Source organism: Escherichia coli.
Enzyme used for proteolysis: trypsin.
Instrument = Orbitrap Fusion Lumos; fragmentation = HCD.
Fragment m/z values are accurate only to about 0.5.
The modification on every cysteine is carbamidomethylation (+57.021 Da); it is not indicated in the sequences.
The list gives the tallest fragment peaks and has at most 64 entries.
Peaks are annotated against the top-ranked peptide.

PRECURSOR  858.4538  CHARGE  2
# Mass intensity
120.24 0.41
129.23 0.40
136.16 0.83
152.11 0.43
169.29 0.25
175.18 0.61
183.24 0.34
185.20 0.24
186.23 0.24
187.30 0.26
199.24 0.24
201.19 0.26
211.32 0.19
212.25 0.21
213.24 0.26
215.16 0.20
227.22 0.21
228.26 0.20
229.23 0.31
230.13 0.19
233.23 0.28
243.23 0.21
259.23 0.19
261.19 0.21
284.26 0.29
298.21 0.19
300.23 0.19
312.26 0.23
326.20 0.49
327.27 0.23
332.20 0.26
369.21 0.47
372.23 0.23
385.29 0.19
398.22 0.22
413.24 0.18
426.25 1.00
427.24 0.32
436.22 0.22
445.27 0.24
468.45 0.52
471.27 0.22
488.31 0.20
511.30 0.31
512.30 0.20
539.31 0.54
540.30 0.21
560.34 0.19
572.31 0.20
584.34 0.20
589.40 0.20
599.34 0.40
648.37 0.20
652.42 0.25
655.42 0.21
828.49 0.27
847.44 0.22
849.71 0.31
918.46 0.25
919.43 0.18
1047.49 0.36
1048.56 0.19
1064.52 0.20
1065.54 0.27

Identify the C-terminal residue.
R (arginine).

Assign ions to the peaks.
175.18	y1
572.31	y5
468.45	y8²⁺
1064.52	y9
589.40	y10²⁺
199.24	b2
312.26	b3
369.21	b4
426.25	b5
539.31	b6
652.42	b7
385.29	y3-NH3
847.44	y7-NH3
284.26	a3
398.22	a5
511.30	a6
849.71	parent-H2O²⁺
136.16	imm Y
427.24	b5 iso1
540.30	b6 iso1

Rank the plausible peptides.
{"[-17.0265]-QSLGGLIEAYEAVARR": "99%"}

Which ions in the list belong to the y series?
y1, y5, y8, y9 and y10.

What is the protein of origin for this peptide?
Phosphoribosylaminoimidazole-succinocarboxamide synthase (purC, P0A7D9), residues 216 to 231.

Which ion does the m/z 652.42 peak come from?
The peak at m/z 652.42 is b7: the first 7 residues (QSLGGLI), charge 1+.

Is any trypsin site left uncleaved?
n = 1; after R15.